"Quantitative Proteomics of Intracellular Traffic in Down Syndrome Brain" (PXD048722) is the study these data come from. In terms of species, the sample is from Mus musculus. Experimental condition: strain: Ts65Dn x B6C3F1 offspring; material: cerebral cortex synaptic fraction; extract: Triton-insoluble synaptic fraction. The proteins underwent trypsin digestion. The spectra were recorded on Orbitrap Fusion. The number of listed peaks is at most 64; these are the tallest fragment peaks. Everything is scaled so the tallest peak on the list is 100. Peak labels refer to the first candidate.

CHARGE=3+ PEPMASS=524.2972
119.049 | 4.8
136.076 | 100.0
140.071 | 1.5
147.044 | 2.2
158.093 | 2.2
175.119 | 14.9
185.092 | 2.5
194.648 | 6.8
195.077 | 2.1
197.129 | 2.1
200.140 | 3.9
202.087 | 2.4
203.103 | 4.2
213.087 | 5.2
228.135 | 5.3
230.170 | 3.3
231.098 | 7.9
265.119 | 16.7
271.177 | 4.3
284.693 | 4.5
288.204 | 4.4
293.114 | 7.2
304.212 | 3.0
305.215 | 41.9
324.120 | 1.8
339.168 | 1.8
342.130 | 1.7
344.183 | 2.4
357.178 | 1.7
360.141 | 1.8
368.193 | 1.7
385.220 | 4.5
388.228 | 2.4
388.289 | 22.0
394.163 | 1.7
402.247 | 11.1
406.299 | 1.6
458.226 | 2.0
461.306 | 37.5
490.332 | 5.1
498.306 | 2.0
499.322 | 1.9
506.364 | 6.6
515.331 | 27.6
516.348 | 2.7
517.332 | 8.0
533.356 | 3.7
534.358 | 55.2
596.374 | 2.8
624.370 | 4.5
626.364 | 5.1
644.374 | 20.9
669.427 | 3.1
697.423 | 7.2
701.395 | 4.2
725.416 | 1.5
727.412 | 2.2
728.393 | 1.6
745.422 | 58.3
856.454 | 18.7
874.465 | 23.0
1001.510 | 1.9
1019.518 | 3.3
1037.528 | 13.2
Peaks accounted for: 136.08 (immonium Y); 745.42 (y6); 534.36 (b2); 305.22 (cleaved tag); 515.33 (y4); 874.47 (y7); 644.37 (y5); 856.45 (y7-H2O); 265.12 (int(YE-CO)); 175.12 (y1); 1037.53 (y8); 402.25 (y3); 517.33 (b2-NH3); 231.10 (int(ET)); 293.11 (int(YE)); 697.42 (b3); 506.36 (a2); 228.14 (int(LN)); 213.09 (int(ET-H2O)); 626.36 (y5-H2O); 385.22 (y3-NH3); 288.20 (y2); 271.18 (y2-NH3); 203.10 (int(ET-CO)); 200.14 (int(LN-CO)); 1019.52 (y8-H2O); 669.43 (a3); 596.37 (int(K[TMTpro]Y)); 516.35 (b2-H2O); 344.18 (int(TEL)); 158.09 (y1-NH3); 727.41 (y6-H2O); 458.23 (int(TELN)); 498.31 (y4-NH3); 339.17 (int(ELN-H2O)); 360.14 (int(ETE)); 342.13 (int(ETE-H2O)); 357.18 (int(ELN)); 394.16 (int(YET)); 728.39 (y6-NH3); 725.42 (int(K[TMTpro]YE))
Sequence: TK[TMTpro]YETELNLR, 0.99
Mods: a TMTpro tag on K2 | Chemical formula: C63[13C]7H116N16[15N]2O22 | Precursor mass error: +0.7 ppm | Explained intensity: 81% | Backbone bonds with an ion: 8 of 9 | Precursor neutral mass: 1569.870 Da | Order not shown by the fragments: T1-K2